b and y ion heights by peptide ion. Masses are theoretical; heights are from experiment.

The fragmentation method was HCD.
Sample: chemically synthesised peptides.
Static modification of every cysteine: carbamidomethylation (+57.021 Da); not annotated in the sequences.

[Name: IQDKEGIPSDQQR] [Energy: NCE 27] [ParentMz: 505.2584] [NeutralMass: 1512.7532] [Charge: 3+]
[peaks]
* (175.12, 1) <y(1)>
* (242.15, 6) <b(2)>
* (303.18, 1) <y(2)>
* (357.18, 4) <b(3)>
* (365.68, 100) <y(6)++>
* (392.71, 4) <b(7)++>
* (431.24, 5) <y(3)>
* (546.26, 8) <y(4)>
* (614.31, 2) <b(5)>
* (633.30, 18) <y(5)>
* (636.81, 10) <y(11)++>
* (671.34, 13) <b(6)>
* (700.84, 10) <y(12)++>
* (730.35, 57) <y(6)>
* (784.42, 23) <b(7)>
* (900.45, 1) <y(8)>
* (1029.50, 1) <y(9)>
//

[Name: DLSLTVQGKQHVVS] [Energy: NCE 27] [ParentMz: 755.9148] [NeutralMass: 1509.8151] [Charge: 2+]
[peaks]
* (205.12, 3) <y(2)>
* (229.12, 12) <b(2)>
* (304.19, 2) <y(3)>
* (316.15, 20) <b(3)>
* (429.23, 4) <b(4)>
* (441.25, 6) <y(4)>
* (491.28, 2) <y(9)++>
* (530.28, 12) <b(5)>
* (541.80, 6) <y(10)++>
* (569.30, 2) <y(5)>
* (598.34, 8) <y(11)++>
* (604.33, 97) <b(11)++>
* (629.35, 4) <b(6)>
* (641.86, 14) <y(12)++>
* (653.86, 100) <b(12)++>
* (697.40, 3) <y(6)>
* (698.40, 4) <y(13)++>
* (703.39, 52) <b(13)++>
* (754.42, 18) <y(7)>
* (757.41, 2) <b(7)>
* (814.43, 1) <b(8)>
* (882.48, 14) <y(8)>
* (942.53, 2) <b(9)>
* (981.55, 14) <y(9)>
* (1070.58, 9) <b(10)>
* (1082.60, 19) <y(10)>
* (1195.68, 3) <y(11)>
* (1207.64, 5) <b(11)>
* (1282.71, 4) <y(12)>
* (1306.71, 1) <b(12)>
//

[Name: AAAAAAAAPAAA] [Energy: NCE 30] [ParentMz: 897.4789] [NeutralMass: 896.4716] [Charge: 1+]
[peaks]
* (143.08, 3) <b(2)>
* (214.12, 13) <b(3)>
* (232.13, 2) <y(3)>
* (285.16, 30) <b(4)>
* (329.18, 26) <y(4)>
* (356.19, 53) <b(5)>
* (400.22, 37) <y(5)>
* (427.23, 100) <b(6)>
* (471.26, 6) <y(6)>
* (498.27, 99) <b(7)>
* (569.30, 20) <b(8)>
* (666.36, 8) <b(9)>
* (737.39, 5) <b(10)>
* (808.43, 1) <b(11)>
//

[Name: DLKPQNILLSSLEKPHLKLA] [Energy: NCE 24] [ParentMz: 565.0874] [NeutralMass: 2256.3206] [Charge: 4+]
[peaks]
* (203.14, 3) <y(2)>
* (229.12, 5) <b(2)>
* (348.69, 11) <b(6)++>
* (405.23, 32) <b(7)++>
* (408.24, 3) <y(11)+++>
* (445.94, 13) <y(12)+++>
* (461.77, 21) <b(8)++>
* (468.29, 3) <y(8)++>
* (483.63, 11) <y(13)+++>
* (518.31, 8) <b(9)++>
* (524.83, 5) <y(9)++>
* (559.34, 5) <y(15)+++>
* (561.83, 5) <b(10)++>
* (568.35, 24) <y(10)++>
* (582.32, 3) <b(5)>
* (611.86, 82) <y(11)++>
* (634.38, 8) <y(17)+++>
* (668.40, 100) <y(12)++>
* (677.08, 13) <y(18)+++>
* (696.37, 32) <b(6)>
* (724.95, 63) <y(13)++>
* (809.45, 24) <b(7)>
* (922.54, 13) <b(8)>
//

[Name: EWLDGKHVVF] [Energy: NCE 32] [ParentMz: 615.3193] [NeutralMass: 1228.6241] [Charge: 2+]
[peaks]
* (166.09, 100) <y(1)>
* (265.15, 43) <y(2)>
* (316.13, 59) <b(2)>
* (429.21, 6) <b(3)>
* (433.71, 6) <b(7)++>
* (457.76, 7) <y(8)++>
* (483.25, 10) <b(8)++>
* (501.28, 30) <y(4)>
* (550.80, 6) <y(9)++>
* (629.38, 6) <y(5)>
* (686.40, 26) <y(6)>
* (801.43, 46) <y(7)>
* (866.42, 20) <b(7)>
* (914.51, 52) <y(8)>
* (965.48, 27) <b(8)>
* (1064.55, 5) <b(9)>
//

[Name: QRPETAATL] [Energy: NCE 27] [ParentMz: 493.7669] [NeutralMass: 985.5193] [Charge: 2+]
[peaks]
* (132.10, 17) <y(1)>
* (233.15, 52) <y(2)>
* (285.17, 7) <b(2)>
* (304.19, 3) <y(3)>
* (342.18, 15) <b(6)++>
* (377.70, 24) <b(7)++>
* (428.22, 32) <b(8)++>
* (511.26, 3) <b(4)>
* (612.31, 8) <b(5)>
* (683.35, 36) <b(6)>
* (702.37, 3) <y(7)>
* (754.38, 100) <b(7)>
* (855.43, 30) <b(8)>
//

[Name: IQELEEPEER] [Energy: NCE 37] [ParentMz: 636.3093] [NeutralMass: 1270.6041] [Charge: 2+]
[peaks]
* (175.12, 32) <y(1)>
* (242.15, 53) <b(2)>
* (304.16, 40) <y(2)>
* (371.19, 27) <b(3)>
* (433.20, 3) <y(3)>
* (530.26, 100) <y(4)>
* (659.30, 42) <y(5)>
* (788.34, 45) <y(6)>
* (901.43, 50) <y(7)>
* (1030.47, 87) <y(8)>
* (1158.53, 6) <y(9)>
//

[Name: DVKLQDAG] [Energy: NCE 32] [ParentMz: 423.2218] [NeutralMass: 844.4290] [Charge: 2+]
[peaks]
* (147.08, 47) <y(2)>
* (215.10, 37) <b(2)>
* (292.67, 7) <b(5)++>
* (343.20, 13) <b(3)>
* (390.16, 7) <y(4)>
* (456.28, 51) <b(4)>
* (584.34, 34) <b(5)>
* (631.34, 54) <y(6)>
* (699.37, 100) <b(6)>
//

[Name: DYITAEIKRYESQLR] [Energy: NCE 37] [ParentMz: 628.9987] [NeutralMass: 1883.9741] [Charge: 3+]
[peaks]
* (175.12, 11) <y(1)>
* (279.10, 26) <b(2)>
* (392.18, 2) <b(3)>
* (476.25, 2) <y(7)++>
* (493.23, 1) <b(4)>
* (503.29, 6) <y(4)>
* (540.30, 4) <y(8)++>
* (596.84, 11) <y(9)++>
* (632.34, 2) <y(5)>
* (661.36, 12) <y(10)++>
* (696.88, 30) <y(11)++>
* (747.41, 100) <y(12)++>
* (803.95, 44) <y(13)++>
* (934.49, 3) <b(8)>
//

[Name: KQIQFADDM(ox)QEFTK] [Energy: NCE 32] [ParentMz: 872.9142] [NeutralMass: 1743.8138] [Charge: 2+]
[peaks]
* (147.11, 53) <y(1)>
* (248.16, 100) <y(2)>
* (257.16, 77) <b(2)>
* (370.24, 93) <b(3)>
* (395.23, 91) <y(3)>
* (473.74, 5) <b(8)++>
* (498.30, 23) <b(4)>
* (524.27, 44) <y(4)>
* (547.25, 5) <b(9)++>
* (611.28, 7) <b(10)++>
* (645.37, 30) <b(5)>
* (652.33, 26) <y(5)>
* (675.80, 12) <b(11)++>
* (716.41, 23) <b(6)>
* (799.37, 44) <y(6)>
* (799.86, 14) <b(13)++>
* (808.87, 2) <y(13)++>
* (831.44, 28) <b(7)>
* (914.39, 35) <y(7)>
* (946.46, 35) <b(8)>
* (1029.42, 40) <y(8)>
* (1093.50, 14) <b(9)>
* (1100.46, 60) <y(9)>
* (1221.56, 5) <b(10)>
* (1247.52, 67) <y(10)>
* (1350.60, 16) <b(11)>
* (1375.58, 30) <y(11)>
* (1488.67, 53) <y(12)>
* (1497.67, 7) <b(12)>
* (1598.72, 5) <b(13)>
* (1616.73, 7) <y(13)>
//

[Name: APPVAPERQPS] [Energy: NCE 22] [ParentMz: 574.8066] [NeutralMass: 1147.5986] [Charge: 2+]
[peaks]
* (169.10, 64) <b(2)>
* (203.10, 10) <y(2)>
* (266.15, 10) <b(3)>
* (365.22, 22) <b(4)>
* (436.26, 67) <b(5)>
* (473.76, 4) <b(9)++>
* (487.26, 2) <y(4)>
* (490.76, 58) <y(9)++>
* (522.29, 4) <b(10)++>
* (539.29, 100) <y(10)++>
* (713.36, 68) <y(6)>
* (784.39, 24) <y(7)>
* (883.46, 7) <y(8)>
* (946.51, 6) <b(9)>
* (980.52, 88) <y(9)>
//